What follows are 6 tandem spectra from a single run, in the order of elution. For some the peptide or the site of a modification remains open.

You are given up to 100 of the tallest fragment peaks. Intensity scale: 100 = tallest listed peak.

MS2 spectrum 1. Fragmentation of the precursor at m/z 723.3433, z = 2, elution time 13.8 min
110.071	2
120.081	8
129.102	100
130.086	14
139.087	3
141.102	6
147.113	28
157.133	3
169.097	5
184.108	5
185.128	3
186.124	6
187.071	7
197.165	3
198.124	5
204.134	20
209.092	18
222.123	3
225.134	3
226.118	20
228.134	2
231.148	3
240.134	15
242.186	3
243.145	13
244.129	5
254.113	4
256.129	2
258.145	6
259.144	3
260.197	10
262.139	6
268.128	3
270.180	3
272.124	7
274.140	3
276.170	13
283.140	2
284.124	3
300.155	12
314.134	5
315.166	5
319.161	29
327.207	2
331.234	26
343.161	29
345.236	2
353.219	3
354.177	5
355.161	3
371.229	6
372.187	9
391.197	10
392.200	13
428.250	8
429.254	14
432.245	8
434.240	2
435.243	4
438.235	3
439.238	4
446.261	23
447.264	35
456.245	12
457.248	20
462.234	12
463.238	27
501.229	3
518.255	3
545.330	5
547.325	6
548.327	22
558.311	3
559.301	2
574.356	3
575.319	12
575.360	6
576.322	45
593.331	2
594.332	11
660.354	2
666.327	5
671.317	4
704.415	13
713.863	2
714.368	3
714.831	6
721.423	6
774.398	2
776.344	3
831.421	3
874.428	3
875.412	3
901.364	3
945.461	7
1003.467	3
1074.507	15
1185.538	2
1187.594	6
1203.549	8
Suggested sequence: NKEENGNDLID[Carbamidomethyl]K [35%]
Peak assignments:
m/z 129.102: y1-H2O
m/z 130.086: y1-NH3
m/z 147.113: y1
m/z 225.134: b2-H2O
m/z 226.118: b2-NH3
m/z 243.145: b2
m/z 319.161: y2
m/z 343.161: int. NDL
m/z 354.177: b3-H2O
m/z 355.161: b3-NH3
m/z 372.187: b3
m/z 432.245: y3
m/z 456.245: int. NDLI
m/z 501.229: b4
m/z 545.330: y4
m/z 660.354: y5
m/z 666.327: y11^2+
m/z 714.831: parent-NH3^2+
m/z 774.398: y6
m/z 831.421: y7
m/z 901.364: b8
m/z 945.461: y8
m/z 1074.507: y9
m/z 1185.538: y10-H2O
m/z 1203.549: y10

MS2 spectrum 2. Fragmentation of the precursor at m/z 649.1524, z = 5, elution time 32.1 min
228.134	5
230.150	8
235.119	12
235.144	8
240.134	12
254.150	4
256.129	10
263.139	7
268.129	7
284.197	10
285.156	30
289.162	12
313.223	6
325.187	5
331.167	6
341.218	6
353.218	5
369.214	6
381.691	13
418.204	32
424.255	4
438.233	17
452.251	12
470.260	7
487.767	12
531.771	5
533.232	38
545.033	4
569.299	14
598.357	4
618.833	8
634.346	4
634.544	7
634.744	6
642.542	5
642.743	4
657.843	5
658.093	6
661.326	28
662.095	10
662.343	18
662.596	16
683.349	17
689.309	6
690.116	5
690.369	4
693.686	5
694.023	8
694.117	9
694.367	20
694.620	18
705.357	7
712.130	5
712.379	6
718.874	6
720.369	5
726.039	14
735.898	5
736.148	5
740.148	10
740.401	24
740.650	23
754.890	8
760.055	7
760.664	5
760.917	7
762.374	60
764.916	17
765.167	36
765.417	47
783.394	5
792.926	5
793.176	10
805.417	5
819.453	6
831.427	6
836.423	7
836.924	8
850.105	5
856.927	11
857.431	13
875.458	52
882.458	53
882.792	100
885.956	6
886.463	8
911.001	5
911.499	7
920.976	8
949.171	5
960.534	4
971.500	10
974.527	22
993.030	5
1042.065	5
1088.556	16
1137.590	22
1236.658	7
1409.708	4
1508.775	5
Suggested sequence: GQVLAKPGTITPHTKFEAEVYVLTKDEGGR [75%]
Peak assignments:
m/z 228.134: int. QV
m/z 230.150: int. TK
m/z 235.119: int. PH
m/z 235.144: int. VY-CO
m/z 256.129: int. PGT
m/z 263.139: int. VY
m/z 268.129: b3-NH3
m/z 284.197: int. VLA
m/z 285.156: b3
m/z 289.162: y3
m/z 313.223: int. LAK
m/z 331.167: y6^2+
m/z 341.218: int. QVL
m/z 369.214: int. PGTI
m/z 381.691: y7^2+
m/z 418.204: y4
m/z 438.233: y8^2+
m/z 452.251: b5-NH3
m/z 470.260: int. PGTIT
m/z 487.767: y9^2+
m/z 533.232: y5
m/z 569.299: y10^2+
m/z 618.833: y11^2+
m/z 661.326: y6
m/z 683.349: y12^2+
m/z 693.686: y18^3+
m/z 694.023: y18^3+ 13C
m/z 718.874: y13^2+
m/z 726.039: y19^3+
m/z 762.374: y7
m/z 783.394: y14^2+
m/z 850.105: y23^3+
m/z 856.927: y15^2+
m/z 857.431: y15^2+ 13C
m/z 875.458: y8
m/z 882.458: y24^3+
m/z 882.792: y24^3+ 13C
m/z 920.976: y16^2+
m/z 971.500: y17^2+
m/z 974.527: y9
m/z 1088.556: y19^2+
m/z 1137.590: y10
m/z 1236.658: y11

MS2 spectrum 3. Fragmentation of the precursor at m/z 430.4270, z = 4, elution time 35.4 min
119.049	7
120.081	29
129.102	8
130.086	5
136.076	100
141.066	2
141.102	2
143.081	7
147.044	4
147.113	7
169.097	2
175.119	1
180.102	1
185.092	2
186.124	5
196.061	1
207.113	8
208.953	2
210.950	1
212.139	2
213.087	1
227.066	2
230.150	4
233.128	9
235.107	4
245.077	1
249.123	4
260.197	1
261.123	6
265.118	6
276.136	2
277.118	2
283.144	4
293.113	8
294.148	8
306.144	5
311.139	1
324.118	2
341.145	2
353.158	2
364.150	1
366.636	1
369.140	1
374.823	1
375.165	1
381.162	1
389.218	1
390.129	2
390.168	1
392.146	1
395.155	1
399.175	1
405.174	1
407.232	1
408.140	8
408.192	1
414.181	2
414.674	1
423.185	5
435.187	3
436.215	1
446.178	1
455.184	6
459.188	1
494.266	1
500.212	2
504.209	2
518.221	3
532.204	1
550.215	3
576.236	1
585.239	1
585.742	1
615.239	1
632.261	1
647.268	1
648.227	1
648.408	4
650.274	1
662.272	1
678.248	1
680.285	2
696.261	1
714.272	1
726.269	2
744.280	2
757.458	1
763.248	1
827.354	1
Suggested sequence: AAYEDPYFEDSLM[Oxidation]K with an aluminium ion in place of three protons (+23.958 Da); the site is not settled [90%]
Taxon: Acetivibrio thermocellus
Peak assignments:
m/z 120.081: Imm-F
m/z 129.102: y1-H2O
m/z 130.086: y1-NH3
m/z 136.076: Imm-Y
m/z 143.081: b2
m/z 147.113: y1
m/z 185.092: int. DP-CO
m/z 207.113: int. AY-CO
m/z 213.087: int. DP
m/z 227.066: int. ED-H2O
m/z 230.150: y2-CH4SO
m/z 233.128: int. PY-CO
m/z 235.107: int. AY
m/z 245.077: int. ED
m/z 261.123: int. PY
m/z 265.118: int. YE-CO
m/z 276.136: y2-H2O
m/z 277.118: y2-NH3
m/z 283.144: int. YF-CO
m/z 293.113: int. YE
m/z 294.148: y2
m/z 306.144: b3
m/z 311.139: int. YF
m/z 364.150: int. AYE
m/z 390.129: int. YED-H2O
m/z 407.232: y3
m/z 408.140: int. YED
m/z 408.192: int. PYF
m/z 423.185: y7-CH4SO^2+
m/z 435.187: b4
m/z 446.178: y7-H2O^2+
m/z 455.184: y7^2+
m/z 494.266: y4
m/z 532.204: b5-H2O
m/z 550.215: b5
m/z 576.236: y9-H2O^2+
m/z 585.239: y9^2+
m/z 585.742: y9^2+ 13C
m/z 615.239: y5-H2O
m/z 647.268: b6
m/z 744.280: y6-H2O
m/z 763.248: int. PYFED[Cation:Al]S

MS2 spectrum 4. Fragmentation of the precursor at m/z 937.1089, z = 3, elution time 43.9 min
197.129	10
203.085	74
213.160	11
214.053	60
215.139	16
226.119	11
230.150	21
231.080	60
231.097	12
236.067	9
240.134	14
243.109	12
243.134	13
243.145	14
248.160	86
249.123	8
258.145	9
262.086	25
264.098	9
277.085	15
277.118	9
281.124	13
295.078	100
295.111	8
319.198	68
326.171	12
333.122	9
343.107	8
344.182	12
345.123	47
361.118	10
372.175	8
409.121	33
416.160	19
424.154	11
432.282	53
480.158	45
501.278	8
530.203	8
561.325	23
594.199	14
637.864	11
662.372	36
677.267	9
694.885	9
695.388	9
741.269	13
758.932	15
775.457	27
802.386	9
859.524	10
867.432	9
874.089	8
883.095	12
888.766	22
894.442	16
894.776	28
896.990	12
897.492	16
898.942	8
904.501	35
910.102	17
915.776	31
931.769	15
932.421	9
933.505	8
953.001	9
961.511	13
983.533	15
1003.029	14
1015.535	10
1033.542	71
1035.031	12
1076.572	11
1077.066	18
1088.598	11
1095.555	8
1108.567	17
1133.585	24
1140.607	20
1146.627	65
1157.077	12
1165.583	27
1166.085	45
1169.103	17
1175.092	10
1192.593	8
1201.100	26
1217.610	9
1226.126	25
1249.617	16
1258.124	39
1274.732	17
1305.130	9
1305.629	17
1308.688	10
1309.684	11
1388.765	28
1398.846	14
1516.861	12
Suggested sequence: M[Dioxidation]MNANFM[Oxidation]EFEKNKLEELTELATK [60%] or MM[Dioxidation]NANFM[Oxidation]EFEKNKLEELTELATK [30%]
The peaks do not settle the modification site.
Taxon: Acetivibrio thermocellus
Peak assignments (best match):
m/z 197.129: int. LT-H2O
m/z 215.139: int. LT
m/z 230.150: y2-H2O
m/z 231.097: int. TE
m/z 240.134: int. EK-H2O
m/z 243.134: int. LE
m/z 243.145: int. KN
m/z 248.160: y2
m/z 249.123: int. EF-CO
m/z 258.145: int. EK
m/z 277.085: int. M[Oxidation]E
m/z 277.118: int. EF
m/z 295.078: b2
m/z 295.111: int. FM[Oxidation]
m/z 319.198: y3
m/z 326.171: int. ELT-H2O
m/z 344.182: int. ELT
m/z 372.175: int. LEE
m/z 409.121: b3
m/z 424.154: int. FM[Oxidation]E
m/z 432.282: y4
m/z 480.158: b4
m/z 561.325: y5
m/z 594.199: b5
m/z 637.864: y11^2+
m/z 662.372: y6
m/z 694.885: y12^2+
m/z 695.388: y12^2+ 13C
m/z 741.269: b6
m/z 758.932: y13^2+
m/z 775.457: y7
m/z 896.990: y15^2+
m/z 897.492: y15^2+ 13C
m/z 904.501: y8
m/z 915.776: parent-CH4SO^3+
m/z 953.001: y16-NH3^2+
m/z 961.511: y16^2+
m/z 1003.029: y17-CH4SO^2+
m/z 1015.535: y9-H2O
m/z 1033.542: y9
m/z 1035.031: y17^2+
m/z 1108.567: y18^2+
m/z 1133.585: y19-CH4SO^2+
m/z 1146.627: y10
m/z 1157.077: y19-NH3^2+
m/z 1165.583: y19^2+
m/z 1166.085: y19^2+ 13C
m/z 1169.103: y20-CH4SO^2+
m/z 1192.593: y20-NH3^2+
m/z 1201.100: y20^2+
m/z 1226.126: y21-CH4SO^2+
m/z 1249.617: y21-NH3^2+
m/z 1258.124: y21^2+
m/z 1274.732: y11
m/z 1388.765: y12
m/z 1516.861: y13

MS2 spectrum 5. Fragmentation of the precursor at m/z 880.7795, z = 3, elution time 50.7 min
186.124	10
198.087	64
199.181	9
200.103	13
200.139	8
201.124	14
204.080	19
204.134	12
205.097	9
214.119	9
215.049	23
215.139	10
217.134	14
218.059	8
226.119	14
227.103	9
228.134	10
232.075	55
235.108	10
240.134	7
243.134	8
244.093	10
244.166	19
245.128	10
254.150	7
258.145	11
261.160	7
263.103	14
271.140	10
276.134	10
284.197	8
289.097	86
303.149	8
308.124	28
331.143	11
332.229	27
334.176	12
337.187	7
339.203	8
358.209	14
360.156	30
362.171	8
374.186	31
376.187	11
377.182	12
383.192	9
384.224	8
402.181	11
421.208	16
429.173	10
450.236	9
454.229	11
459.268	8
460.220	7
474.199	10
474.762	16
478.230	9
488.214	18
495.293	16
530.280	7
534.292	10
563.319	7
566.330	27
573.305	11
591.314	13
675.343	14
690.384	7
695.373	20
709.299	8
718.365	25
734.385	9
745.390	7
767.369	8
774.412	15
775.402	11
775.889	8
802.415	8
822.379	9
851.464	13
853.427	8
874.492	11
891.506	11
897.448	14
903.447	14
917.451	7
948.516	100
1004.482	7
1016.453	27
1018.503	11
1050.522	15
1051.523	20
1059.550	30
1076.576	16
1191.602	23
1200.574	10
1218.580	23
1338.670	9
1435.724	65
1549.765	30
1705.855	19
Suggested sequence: AC[Carbamidomethyl]GISGYLLGVNPFDQPGVEAYKK[Carbamidomethyl] [65%] or AC[Carbamidomethyl]GISGYLLGVNPFDQPGVEAYK[Carbamidomethyl]K [10%]
The peaks do not settle the modification site.
Peak assignments (best match):
m/z 186.124: y1-H2O
m/z 201.124: int. IS
m/z 204.080: a2
m/z 204.134: y1
m/z 214.119: int. VN
m/z 217.134: int. PF-CO
m/z 218.059: int. C[Carbamidomethyl]G
m/z 226.119: int. QP
m/z 232.075: b2
m/z 235.108: int. AY
m/z 240.134: int. GIS-H2O
m/z 244.093: int. DQ
m/z 245.128: int. PF
m/z 254.150: int. PGV
m/z 258.145: int. GIS
m/z 263.103: int. FD
m/z 271.140: int. GVN
m/z 284.197: int. LLG
m/z 289.097: b3
m/z 308.124: int. SGY
m/z 331.143: int. C[Carbamidomethyl]GI
m/z 332.229: y2
m/z 334.176: int. GYL
m/z 360.156: int. PFD
m/z 374.186: a4
m/z 383.192: int. PGVE
m/z 384.224: int. LGVN
m/z 402.181: b4
m/z 421.208: int. ISGY
m/z 454.229: int. PGVEA
m/z 474.199: int. NPFD
m/z 474.762: y8^2+
m/z 488.214: int. PFDQ
m/z 495.293: y3
m/z 530.280: y9-NH3^2+
m/z 566.330: y4
m/z 695.373: y5
m/z 709.299: b7
m/z 718.365: y12^2+
m/z 822.379: b8
m/z 851.464: y7
m/z 853.427: y15^2+
m/z 917.451: b9-H2O
m/z 948.516: y8
m/z 1059.550: y9-NH3
m/z 1076.576: y9
m/z 1191.602: y10
m/z 1338.670: y11
m/z 1435.724: y12
m/z 1549.765: y13
m/z 1705.855: y15

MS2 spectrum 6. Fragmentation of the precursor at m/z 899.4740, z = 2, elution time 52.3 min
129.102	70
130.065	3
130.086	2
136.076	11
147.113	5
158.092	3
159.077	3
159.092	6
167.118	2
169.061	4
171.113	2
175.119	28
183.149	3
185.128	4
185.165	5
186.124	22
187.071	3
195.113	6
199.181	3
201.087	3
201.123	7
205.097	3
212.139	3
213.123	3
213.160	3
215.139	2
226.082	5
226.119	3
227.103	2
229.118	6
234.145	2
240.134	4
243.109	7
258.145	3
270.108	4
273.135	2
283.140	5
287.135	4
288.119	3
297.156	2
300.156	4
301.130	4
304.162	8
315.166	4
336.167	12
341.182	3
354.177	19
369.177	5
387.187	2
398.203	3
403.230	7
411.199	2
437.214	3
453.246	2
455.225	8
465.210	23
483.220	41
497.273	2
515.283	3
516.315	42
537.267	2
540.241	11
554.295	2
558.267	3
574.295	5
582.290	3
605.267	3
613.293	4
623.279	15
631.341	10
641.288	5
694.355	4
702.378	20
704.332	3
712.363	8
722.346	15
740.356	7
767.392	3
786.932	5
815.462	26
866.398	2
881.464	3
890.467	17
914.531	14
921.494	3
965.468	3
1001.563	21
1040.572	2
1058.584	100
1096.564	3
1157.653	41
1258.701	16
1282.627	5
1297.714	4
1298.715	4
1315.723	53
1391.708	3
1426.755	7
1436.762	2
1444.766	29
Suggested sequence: AN[Ammonia-loss]GKEGTVGSVIADLVER [75%]
Peak assignments:
m/z 158.092: y1-NH3
m/z 159.077: int. GT
m/z 169.061: b2
m/z 175.119: y1
m/z 185.128: int. IA
m/z 185.165: int. VI-CO
m/z 186.124: int. GK
m/z 187.071: int. EG
m/z 201.123: int. TV
m/z 213.160: int. VI
m/z 226.082: b3
m/z 229.118: int. DL
m/z 240.134: int. KE-H2O
m/z 258.145: int. KE
m/z 270.108: int. EGT-H2O
m/z 283.140: int. N[Ammonia-loss]GK
m/z 287.135: y2-NH3
m/z 288.119: int. EGT
m/z 297.156: int. GKE-H2O
m/z 300.156: int. IAD
m/z 304.162: y2
m/z 315.166: int. GKE
m/z 336.167: b4-H2O
m/z 354.177: b4
m/z 387.187: int. EGTV
m/z 403.230: y3
m/z 455.225: a5
m/z 465.210: b5-H2O
m/z 483.220: b5
m/z 516.315: y4
m/z 540.241: b6
m/z 613.293: a7
m/z 623.279: b7-H2O
m/z 631.341: y5
m/z 641.288: b7
m/z 702.378: y6
m/z 712.363: a8
m/z 722.346: b8-H2O
m/z 740.356: b8
m/z 786.932: y15^2+
m/z 815.462: y7
m/z 866.398: b10-H2O
m/z 890.467: parent-H2O^2+
m/z 914.531: y8
m/z 965.468: b11-H2O
m/z 1001.563: y9
m/z 1040.572: y10-H2O
m/z 1058.584: y10
m/z 1096.564: b12
m/z 1157.653: y11
m/z 1258.701: y12
m/z 1282.627: b14
m/z 1297.714: y13-H2O
m/z 1298.715: y13-H2O 13C
m/z 1315.723: y13
m/z 1426.755: y14-H2O
m/z 1444.766: y14

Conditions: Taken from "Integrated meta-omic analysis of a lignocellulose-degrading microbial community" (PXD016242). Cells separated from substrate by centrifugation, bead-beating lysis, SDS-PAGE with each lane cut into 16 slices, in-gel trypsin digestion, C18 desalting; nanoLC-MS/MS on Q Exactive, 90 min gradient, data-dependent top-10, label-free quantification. The sample: organism: SEM1b microbial consortium (Ruminiclostridium thermocellum, Coprothermobacter proteolyticus, Methanothermobacter thermautotrophicus and others); material: cells from culture; medium: spruce cellulose medium; time: 23 h. Proteins were cut into peptides with trypsin. Mass spectrometer: Q Exactive. Fragmentation method: HCD.